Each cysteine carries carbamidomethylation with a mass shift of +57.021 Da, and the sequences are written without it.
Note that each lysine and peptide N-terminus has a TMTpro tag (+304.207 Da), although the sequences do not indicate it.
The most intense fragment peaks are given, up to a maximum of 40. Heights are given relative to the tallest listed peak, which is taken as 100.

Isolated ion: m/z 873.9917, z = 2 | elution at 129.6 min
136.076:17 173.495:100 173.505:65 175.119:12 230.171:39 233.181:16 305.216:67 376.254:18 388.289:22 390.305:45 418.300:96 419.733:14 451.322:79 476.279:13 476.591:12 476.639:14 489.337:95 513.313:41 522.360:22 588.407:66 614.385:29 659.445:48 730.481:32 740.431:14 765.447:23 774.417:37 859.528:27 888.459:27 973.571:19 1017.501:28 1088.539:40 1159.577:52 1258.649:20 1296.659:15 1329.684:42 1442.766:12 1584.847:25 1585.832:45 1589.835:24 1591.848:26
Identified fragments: 136.076 [immonium Y]; 305.216 [intact tag]; 390.305 [a1+]; 418.300 [b1+]; 451.322 [y1+]; 489.337 [b2+]; 588.407 [b3+]; 614.385 [y2+]; 659.445 [b4+]; 730.481 [b5+]; 774.417 [y3+]; 859.528 [b6+]; 888.459 [y4+]; 973.571 [b7+]; 1017.501 [y5+]; 1088.539 [y6+]; 1159.577 [y7+]; 1258.649 [y8+]; 1296.659 [b9+]; 1329.684 [y9+]
Best match: IAVAAQ[+0.9840]NCYK
How sure: confident
Not ruled out: n/a
Formula: C65[13C]14H129N15[15N]4O22S
Precursor error: +3.3 ppm
Explained intensity: 61%
Cleavages seen: 9 of 9
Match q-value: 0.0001
Protein match: Triosephosphate isomerase (Tpi1, P17751)
Location: 60-69
Species: Mus musculus
Neutral mass: 1745.969 Da
Order taken from the database: none

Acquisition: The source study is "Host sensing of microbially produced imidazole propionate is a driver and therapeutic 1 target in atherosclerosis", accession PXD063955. The sample was obtained from Mus musculus. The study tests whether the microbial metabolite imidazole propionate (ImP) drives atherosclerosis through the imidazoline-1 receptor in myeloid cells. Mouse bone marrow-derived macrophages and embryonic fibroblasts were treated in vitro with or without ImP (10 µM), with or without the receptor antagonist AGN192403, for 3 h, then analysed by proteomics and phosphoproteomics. Cleavage enzyme: trypsin. MS/MS on Orbitrap Fusion, fragmentation by HCD.